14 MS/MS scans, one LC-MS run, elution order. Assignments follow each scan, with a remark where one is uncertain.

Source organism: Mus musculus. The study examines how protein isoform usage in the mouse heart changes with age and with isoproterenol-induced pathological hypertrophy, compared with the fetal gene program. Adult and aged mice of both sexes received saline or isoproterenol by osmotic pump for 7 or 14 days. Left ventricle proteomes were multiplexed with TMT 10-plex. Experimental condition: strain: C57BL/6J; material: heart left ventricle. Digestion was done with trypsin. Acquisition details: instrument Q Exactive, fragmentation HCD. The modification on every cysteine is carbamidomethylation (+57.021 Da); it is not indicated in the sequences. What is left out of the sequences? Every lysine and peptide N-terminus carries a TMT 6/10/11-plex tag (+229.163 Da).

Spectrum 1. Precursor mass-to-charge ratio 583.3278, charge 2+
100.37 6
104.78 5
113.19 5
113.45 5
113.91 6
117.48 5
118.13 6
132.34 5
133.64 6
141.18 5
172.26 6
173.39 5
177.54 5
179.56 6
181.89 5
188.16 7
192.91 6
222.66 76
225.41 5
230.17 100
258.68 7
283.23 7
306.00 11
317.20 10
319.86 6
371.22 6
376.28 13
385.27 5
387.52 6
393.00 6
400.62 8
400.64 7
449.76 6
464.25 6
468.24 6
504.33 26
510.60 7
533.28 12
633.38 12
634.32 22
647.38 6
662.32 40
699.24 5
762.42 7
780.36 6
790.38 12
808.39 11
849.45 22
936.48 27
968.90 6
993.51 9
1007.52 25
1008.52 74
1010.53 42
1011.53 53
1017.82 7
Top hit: SESQ(+0.98)GAK - weak / SEQ(+0.98)SGAK - very weak
Precursor neutral mass: 1164.641 Da
Peak annotations for the first candidate: y1 (376.28) | y3 (504.33) | y4 (633.38) | y6 (849.45) | b1 (317.20) | b3 (533.28) | b4 (662.32) | b6 (790.38) | a4 (634.32) | cleaved tag (230.17)

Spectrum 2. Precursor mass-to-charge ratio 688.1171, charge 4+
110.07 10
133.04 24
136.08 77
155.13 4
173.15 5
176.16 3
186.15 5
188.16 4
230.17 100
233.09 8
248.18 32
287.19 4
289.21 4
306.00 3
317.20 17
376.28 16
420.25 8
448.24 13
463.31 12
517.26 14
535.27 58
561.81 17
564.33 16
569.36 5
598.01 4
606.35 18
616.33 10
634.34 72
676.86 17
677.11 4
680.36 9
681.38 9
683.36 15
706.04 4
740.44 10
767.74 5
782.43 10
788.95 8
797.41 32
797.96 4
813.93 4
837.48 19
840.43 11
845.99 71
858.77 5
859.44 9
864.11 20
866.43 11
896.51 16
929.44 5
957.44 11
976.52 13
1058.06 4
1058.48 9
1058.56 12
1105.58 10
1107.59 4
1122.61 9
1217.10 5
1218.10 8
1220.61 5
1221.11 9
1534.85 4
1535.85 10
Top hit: SMSVYCTPNKPSRTSMSK picked at isotope +1 - very strong
Share of listed intensity explained: 78%
Cleavages seen: 13 of 17
Precursor neutral mass: 2748.439 Da (M+1 peak)
Stretches of unproven order: P8-N9, P11-R13, S15-M16
Peak annotations: y1 (376.28) | y2 (463.31) | y4 (681.38) | y5 (782.43) | y8 (1122.61) | y8++ (561.81) | y9++ (740.44) | y11++ (845.99) | y11+++ (564.33) | y12++ (896.51) | y12+++ (598.01) | y13++ (976.52) | y14++ (1058.06) | y15++ (1107.59) | y16+++ (767.74) | b1 (317.20) | b2 (448.24) | b3 (535.27) | b4 (634.34) | b5 (797.41) | b6 (957.44) | b7 (1058.48) | b10++ (813.93) | y8-NH3 (1105.58) | y10-NH3++ (788.95) | y11-NH3++ (837.48) | b3-H2O (517.26) | b4-H2O (616.33) | a1 (289.21) | a2 (420.25) | a4 (606.35) | a6 (929.44) | precursor-H2O++++ (683.36) | int(PNK) (569.36) | C(cam) immonium (133.04) | Y immonium (136.08) | cleaved tag (230.17) | y14++ isotope (1058.56)

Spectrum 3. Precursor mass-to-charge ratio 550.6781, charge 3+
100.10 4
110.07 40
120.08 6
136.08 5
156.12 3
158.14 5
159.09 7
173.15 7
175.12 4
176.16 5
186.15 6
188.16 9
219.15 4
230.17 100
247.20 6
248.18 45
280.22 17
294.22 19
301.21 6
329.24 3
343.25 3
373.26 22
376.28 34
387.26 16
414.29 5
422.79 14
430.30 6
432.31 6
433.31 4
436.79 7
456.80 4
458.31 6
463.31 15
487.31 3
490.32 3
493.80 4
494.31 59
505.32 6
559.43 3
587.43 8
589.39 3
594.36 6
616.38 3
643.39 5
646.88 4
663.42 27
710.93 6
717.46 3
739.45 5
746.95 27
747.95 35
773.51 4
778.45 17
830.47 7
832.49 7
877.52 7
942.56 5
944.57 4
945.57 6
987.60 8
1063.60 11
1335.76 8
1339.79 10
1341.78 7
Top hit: KWVDLSSK - very strong
Precursor mass error: +0.2 ppm
Share of listed intensity explained: 46%
Cleavages seen: 6 of 7
Precursor neutral mass: 1649.012 Da
Stretches of unproven order: L5-S6
Peak annotations: y1 (376.28) | y2 (463.31) | y4 (663.42) | y5 (778.45) | y6 (877.52) | y7 (1063.60) | b1 (587.43) | b1++ (294.22) | b2 (773.51) | b2++ (387.26) | b3++ (436.79) | b4 (987.60) | b4++ (494.31) | b6++ (594.36) | a1 (559.43) | W immonium (159.09) | cleaved tag (230.17)

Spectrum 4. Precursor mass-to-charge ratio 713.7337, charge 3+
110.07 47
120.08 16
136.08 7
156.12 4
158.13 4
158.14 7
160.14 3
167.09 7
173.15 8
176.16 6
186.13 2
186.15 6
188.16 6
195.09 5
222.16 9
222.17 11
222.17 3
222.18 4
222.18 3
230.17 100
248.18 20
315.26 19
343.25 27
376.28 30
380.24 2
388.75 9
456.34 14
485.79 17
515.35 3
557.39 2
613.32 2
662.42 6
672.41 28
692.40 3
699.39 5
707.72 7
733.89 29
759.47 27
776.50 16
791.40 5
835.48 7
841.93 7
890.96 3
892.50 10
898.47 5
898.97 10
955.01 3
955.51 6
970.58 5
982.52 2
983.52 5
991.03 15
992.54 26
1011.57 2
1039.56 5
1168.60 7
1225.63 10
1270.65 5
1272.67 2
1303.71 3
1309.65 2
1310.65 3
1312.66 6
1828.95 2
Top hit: ILTDYGFEGHPFRK picked at isotope +1 - very strong
Share of listed intensity explained: 73%
Cleavages seen: 11 of 13
Precursor neutral mass: 2138.179 Da (M+1 peak)
Stretches of unproven order: P11-R13
Peak annotations: y1 (376.28) | y4 (776.50) | y4++ (388.75) | y6 (970.58) | y6++ (485.79) | y9 (1303.71) | y10++ (733.89) | y11++ (791.40) | y12++ (841.93) | y13++ (898.47) | b1 (343.25) | b2 (456.34) | b3 (557.39) | b4 (672.41) | b5 (835.48) | b6 (892.50) | b7 (1039.56) | b8 (1168.60) | b9 (1225.63) | y2-NH3 (515.35) | y3-NH3 (662.42) | y4-NH3 (759.47) | y4-NH3++ (380.24) | a1 (315.26) | a7 (1011.57) | precursor-NH3+++ (707.72) | int(GH-CO) (167.09) | int(GH) (195.09) | H immonium (110.07) | F immonium (120.08) | Y immonium (136.08) | cleaved tag (230.17) | y13++ isotope (898.97)

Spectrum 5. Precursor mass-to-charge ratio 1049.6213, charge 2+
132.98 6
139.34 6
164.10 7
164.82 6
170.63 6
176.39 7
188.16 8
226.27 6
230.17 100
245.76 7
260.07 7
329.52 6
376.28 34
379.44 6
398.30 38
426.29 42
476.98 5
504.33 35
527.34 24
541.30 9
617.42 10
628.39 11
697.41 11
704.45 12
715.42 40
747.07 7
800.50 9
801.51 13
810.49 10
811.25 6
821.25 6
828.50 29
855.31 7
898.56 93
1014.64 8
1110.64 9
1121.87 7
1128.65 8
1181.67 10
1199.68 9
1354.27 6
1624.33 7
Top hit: PVTTSLAQTAPPSLQK picked at isotope +1 - strong
Share of listed intensity explained: 79%
Cleavages seen: 12 of 15
Precursor neutral mass: 2097.228 Da (M+1 peak)
Stretches of unproven order: P1-V2, A7-T9
Peak annotations: y1 (376.28) | y2 (504.33) | y3 (617.42) | y4 (704.45) | y5 (801.51) | y6 (898.56) | b2 (426.29) | b3 (527.34) | b4 (628.39) | b5 (715.42) | b6 (828.50) | b9 (1128.65) | b10 (1199.68) | b5-H2O (697.41) | b6-H2O (810.49) | b9-H2O (1110.64) | b10-H2O (1181.67) | a2 (398.30) | a6 (800.50) | cleaved tag (230.17)

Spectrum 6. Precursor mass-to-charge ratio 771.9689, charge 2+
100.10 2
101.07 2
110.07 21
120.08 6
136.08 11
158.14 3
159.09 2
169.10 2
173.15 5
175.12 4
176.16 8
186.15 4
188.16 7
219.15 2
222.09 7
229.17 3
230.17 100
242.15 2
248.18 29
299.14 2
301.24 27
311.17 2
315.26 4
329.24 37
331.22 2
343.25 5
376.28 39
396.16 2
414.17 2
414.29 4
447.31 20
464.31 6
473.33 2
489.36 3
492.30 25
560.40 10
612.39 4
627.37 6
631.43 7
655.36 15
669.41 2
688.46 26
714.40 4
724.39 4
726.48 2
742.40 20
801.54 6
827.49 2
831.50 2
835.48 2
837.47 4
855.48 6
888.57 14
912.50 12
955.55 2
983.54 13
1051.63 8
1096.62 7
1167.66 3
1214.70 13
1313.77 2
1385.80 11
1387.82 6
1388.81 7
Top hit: VYYSIGALAK - very strong
Precursor mass error: +0.6 ppm
Share of listed intensity explained: 73%
Cleavages seen: 9 of 9
Precursor neutral mass: 1541.923 Da
Stretches of unproven order: none
Peak annotations: y1 (376.28) | y2 (447.31) | y3 (560.40) | y4 (631.43) | y5 (688.46) | y6 (801.54) | y7 (888.57) | y8 (1051.63) | y9 (1214.70) | b1 (329.24) | b2 (492.30) | b3 (655.36) | b4 (742.40) | b5 (855.48) | b6 (912.50) | b7 (983.54) | b8 (1096.62) | b9 (1167.66) | b4-H2O (724.39) | b5-H2O (837.47) | a1 (301.24) | a2 (464.31) | a3 (627.37) | a4 (714.40) | a5 (827.49) | a7 (955.55) | int(IGA) (242.15) | int(YYS-H2O) (396.16) | int(YYS) (414.17) | Y immonium (136.08) | cleaved tag (230.17)

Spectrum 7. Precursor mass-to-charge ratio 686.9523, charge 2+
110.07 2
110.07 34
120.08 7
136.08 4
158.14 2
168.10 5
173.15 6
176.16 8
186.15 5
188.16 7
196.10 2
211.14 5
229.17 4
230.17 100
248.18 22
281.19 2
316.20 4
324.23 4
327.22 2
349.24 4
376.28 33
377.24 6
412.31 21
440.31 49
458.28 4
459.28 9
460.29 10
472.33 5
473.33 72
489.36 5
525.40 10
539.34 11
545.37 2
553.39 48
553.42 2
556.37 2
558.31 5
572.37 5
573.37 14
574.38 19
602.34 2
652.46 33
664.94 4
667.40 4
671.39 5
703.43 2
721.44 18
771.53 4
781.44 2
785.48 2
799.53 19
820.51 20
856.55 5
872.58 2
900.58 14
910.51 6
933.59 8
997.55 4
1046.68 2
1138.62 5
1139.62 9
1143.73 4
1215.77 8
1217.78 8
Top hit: PLIVFTPK - very strong
Precursor mass error: +0.4 ppm
Share of listed intensity explained: 65%
Cleavages seen: 7 of 7
Precursor neutral mass: 1371.890 Da
Stretches of unproven order: none
Peak annotations: y1 (376.28) | y2 (473.33) | y3 (574.38) | y4 (721.44) | y5 (820.51) | y6 (933.59) | y7 (1046.68) | b1 (327.22) | b2 (440.31) | b3 (553.39) | b4 (652.46) | b5 (799.53) | b6 (900.58) | y3-H2O (556.37) | y4-H2O (703.43) | a2 (412.31) | a3 (525.40) | a5 (771.53) | a6 (872.58) | F immonium (120.08) | cleaved tag (230.17)

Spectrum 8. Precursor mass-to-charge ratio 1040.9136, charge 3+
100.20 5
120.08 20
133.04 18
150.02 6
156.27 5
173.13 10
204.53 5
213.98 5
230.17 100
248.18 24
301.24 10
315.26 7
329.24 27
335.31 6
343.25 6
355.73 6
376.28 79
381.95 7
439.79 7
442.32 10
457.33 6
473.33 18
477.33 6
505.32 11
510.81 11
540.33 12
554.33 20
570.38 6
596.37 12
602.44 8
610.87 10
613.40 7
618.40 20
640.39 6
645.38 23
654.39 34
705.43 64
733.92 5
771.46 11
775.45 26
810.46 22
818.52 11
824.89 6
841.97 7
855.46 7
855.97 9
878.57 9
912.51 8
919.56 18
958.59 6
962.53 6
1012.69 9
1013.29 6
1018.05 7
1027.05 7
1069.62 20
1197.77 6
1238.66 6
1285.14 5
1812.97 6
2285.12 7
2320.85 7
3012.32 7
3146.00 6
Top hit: LRNPPVNSLSLECLTEFTISLEK picked at isotope +2 - very strong
Share of listed intensity explained: 61%
Cleavages seen: 17 of 22
Precursor neutral mass: 3119.719 Da (M+2 peak)
Stretches of unproven order: R2-N3, P5-N7, L11-E12, L14-T15
Peak annotations: y1 (376.28) | y2 (505.32) | y3 (618.40) | y4 (705.43) | y5 (818.52) | y6 (919.56) | b1 (343.25) | b3 (613.40) | b4++ (355.73) | b7++ (510.81) | b8++ (554.33) | b9++ (610.87) | b10++ (654.39) | b12++ (775.45) | b13++ (855.46) | b15++ (962.53) | b16++ (1027.05) | b3-NH3 (596.37) | b10-H2O++ (645.38) | b16-H2O++ (1018.05) | a1 (315.26) | F immonium (120.08) | C(cam) immonium (133.04) | cleaved tag (230.17) | b13++ isotope (855.97)

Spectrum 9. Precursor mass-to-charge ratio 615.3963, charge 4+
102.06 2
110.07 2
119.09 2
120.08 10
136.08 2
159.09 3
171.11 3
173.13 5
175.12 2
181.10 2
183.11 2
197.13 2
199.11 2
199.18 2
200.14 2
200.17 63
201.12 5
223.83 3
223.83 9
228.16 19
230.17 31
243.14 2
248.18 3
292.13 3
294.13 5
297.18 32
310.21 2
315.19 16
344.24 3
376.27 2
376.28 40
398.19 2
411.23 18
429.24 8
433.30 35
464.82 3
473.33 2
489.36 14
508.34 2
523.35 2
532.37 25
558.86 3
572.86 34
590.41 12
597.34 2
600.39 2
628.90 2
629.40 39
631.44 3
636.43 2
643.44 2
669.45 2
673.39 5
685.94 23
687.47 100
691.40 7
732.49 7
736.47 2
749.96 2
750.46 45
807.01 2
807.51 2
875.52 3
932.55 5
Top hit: KLVESELLEILTVVGK picked at isotope +1 - very strong
Share of listed intensity explained: 43%
Cleavages seen: 12 of 15
Precursor neutral mass: 2457.556 Da (M+1 peak)
Stretches of unproven order: K1-E4
Peak annotations: y1 (376.28) | y2 (433.30) | y3 (532.37) | y4 (631.44) | y5 (732.49) | b4++ (464.82) | b5++ (508.34) | b6++ (572.86) | b7++ (629.40) | b8++ (685.94) | b9++ (750.46) | b10++ (807.01) | int(LVES) (429.24) | E immonium (102.06) | cleaved tag (230.17) | b10++ isotope (807.51)

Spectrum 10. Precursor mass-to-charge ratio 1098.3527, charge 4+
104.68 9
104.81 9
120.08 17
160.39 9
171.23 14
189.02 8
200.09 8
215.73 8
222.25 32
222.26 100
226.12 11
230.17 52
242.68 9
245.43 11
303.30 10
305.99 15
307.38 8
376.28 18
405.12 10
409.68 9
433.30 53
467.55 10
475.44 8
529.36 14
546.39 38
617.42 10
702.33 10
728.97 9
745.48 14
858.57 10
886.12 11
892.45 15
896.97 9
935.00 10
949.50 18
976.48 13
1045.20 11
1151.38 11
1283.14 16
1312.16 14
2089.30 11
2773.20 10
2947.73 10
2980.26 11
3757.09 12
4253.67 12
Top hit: SVLVTTGFPTHFNHEPPEETDGPPGAIALAAFLQALGK picked at isotope +2 - weak / SVLVTTGFPTHFN(+0.98)HEPPEETDGPPGAIALAAFLQALGK picked at isotope +1 - very weak
Precursor neutral mass: 4389.382 Da (M+2 peak)
Peak annotations for the first candidate: y1 (376.28) | y2 (433.30) | y3 (546.39) | y4 (617.42) | y5 (745.48) | y6 (858.57) | b3 (529.36) | b21++ (1283.14) | int(PGA) (226.12) | F immonium (120.08) | cleaved tag (230.17)

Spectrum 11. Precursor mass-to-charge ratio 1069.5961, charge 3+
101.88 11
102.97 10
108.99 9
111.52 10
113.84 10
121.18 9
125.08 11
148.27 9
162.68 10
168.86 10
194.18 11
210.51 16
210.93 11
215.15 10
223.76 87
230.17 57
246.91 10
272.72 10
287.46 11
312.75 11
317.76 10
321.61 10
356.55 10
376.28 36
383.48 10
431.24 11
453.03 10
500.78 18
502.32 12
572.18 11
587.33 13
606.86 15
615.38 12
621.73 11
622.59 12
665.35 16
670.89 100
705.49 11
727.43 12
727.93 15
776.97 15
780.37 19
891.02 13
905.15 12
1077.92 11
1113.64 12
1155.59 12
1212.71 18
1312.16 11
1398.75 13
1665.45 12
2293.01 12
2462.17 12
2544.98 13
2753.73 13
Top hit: IGRSEVELVQIVIDGVNYLVDCEK picked at isotope +1 - strong
Share of listed intensity explained: 40%
Cleavages seen: 11 of 23
Precursor neutral mass: 3205.766 Da (M+1 peak)
Stretches of unproven order: I1-E7, I13-D14, G15-N17, Y18-V20, C22-E23
Peak annotations: y1 (376.28) | y3 (665.35) | y4 (780.37) | y7 (1155.59) | b7++ (500.78) | b8 (1113.64) | b9 (1212.71) | b9++ (606.86) | b10++ (670.89) | b11++ (727.43) | b12++ (776.97) | b14++ (891.02) | cleaved tag (230.17) | b11++ isotope (727.93)

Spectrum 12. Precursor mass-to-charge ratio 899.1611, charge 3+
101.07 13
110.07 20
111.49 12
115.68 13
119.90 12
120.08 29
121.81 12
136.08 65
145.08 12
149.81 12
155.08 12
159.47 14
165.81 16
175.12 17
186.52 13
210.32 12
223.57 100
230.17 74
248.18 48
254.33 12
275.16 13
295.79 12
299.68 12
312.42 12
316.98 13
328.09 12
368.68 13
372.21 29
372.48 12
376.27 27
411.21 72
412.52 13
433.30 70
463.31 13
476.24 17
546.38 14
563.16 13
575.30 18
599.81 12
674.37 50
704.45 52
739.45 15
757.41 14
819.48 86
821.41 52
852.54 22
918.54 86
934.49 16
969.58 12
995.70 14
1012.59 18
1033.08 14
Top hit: DMVVM(+15.99)LLSMLEGNVVN(+0.98)GTIGK - strong
Precursor mass error: +7.5 ppm
Share of listed intensity explained: 42%
Cleavages seen: 11 of 20
Precursor neutral mass: 2694.461 Da
Stretches of unproven order: D1-M2, L7-V14, G17-T18
Peak annotations: y1 (376.27) | y2 (433.30) | y3 (546.38) | y5 (704.45) | y6 (819.48) | y7 (918.54) | b2 (476.24) | b3 (575.30) | b4 (674.37) | b5 (821.41) | b6 (934.49) | b5-CH4SO (757.41) | cleaved tag (230.17)

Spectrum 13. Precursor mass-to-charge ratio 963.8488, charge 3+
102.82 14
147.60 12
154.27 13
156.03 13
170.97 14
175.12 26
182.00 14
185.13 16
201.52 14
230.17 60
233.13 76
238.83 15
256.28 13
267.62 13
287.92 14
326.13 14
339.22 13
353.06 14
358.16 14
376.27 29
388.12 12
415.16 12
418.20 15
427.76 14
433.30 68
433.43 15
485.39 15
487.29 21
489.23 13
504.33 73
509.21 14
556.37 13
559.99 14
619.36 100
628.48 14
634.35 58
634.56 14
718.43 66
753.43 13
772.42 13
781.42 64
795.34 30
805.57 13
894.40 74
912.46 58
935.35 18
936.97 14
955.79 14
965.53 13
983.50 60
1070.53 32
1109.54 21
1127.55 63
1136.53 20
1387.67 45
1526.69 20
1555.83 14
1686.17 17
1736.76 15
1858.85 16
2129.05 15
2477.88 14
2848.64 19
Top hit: WAFFMASGPYLDEIAELVDAGK picked at isotope +1 - strong
Share of listed intensity explained: 53%
Cleavages seen: 13 of 21
Precursor neutral mass: 2888.525 Da (M+1 peak)
Stretches of unproven order: W1-A2, P9-Y10, L11-L17
Peak annotations: y1 (376.27) | y2 (433.30) | y3 (504.33) | y4 (619.36) | y5 (718.43) | b2 (487.29) | b3 (634.35) | b4 (781.42) | b5 (912.46) | b6 (983.50) | b7 (1070.53) | b8 (1127.55) | b10 (1387.67) | b8-H2O (1109.54) | a4 (753.43) | int(IA) (185.13) | int(LDE) (358.16) | int(PYLD) (489.23) | cleaved tag (230.17)

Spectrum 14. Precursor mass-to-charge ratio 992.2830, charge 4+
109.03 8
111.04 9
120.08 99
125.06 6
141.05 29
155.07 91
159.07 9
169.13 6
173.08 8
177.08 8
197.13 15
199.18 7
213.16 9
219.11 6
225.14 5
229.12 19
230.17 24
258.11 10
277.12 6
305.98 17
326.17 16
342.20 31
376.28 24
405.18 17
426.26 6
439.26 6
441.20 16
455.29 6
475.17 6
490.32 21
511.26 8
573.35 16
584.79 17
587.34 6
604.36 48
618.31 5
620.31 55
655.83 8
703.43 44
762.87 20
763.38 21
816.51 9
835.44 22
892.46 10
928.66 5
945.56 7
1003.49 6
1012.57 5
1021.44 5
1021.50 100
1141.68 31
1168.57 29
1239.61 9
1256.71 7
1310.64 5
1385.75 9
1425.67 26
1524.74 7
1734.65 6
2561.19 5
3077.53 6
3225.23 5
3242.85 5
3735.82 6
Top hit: TIEFDGEFAADVLVEFLLDLIEDPVEIVNNK picked at isotope +1 - very strong
Share of listed intensity explained: 65%
Cleavages seen: 18 of 30
Precursor neutral mass: 3965.103 Da (M+1 peak)
Stretches of unproven order: T1-E3, F4-D5, L13-I21, P24-V25
Peak annotations: y1 (376.28) | y2 (490.32) | y3 (604.36) | y4 (703.43) | y5 (816.51) | y6 (945.56) | y8 (1141.68) | y9 (1256.71) | y10 (1385.75) | b3 (573.35) | b5 (835.44) | b6 (892.46) | b7 (1021.50) | b8 (1168.57) | b9 (1239.61) | b10 (1310.64) | b11 (1425.67) | b12 (1524.74) | y3-NH3 (587.34) | b7-H2O (1003.49) | int(PV-CO) (169.13) | int(PV) (197.13) | int(VL) (213.16) | int(FA) (219.11) | int(VE) (229.12) | int(AAD) (258.11) | int(EF) (277.12) | int(PVE) (326.17) | int(LVE) (342.20) | int(GEFA) (405.18) | int(PVEI) (439.26) | int(EDPV) (441.20) | int(LLDL) (455.29) | F immonium (120.08) | cleaved tag (230.17)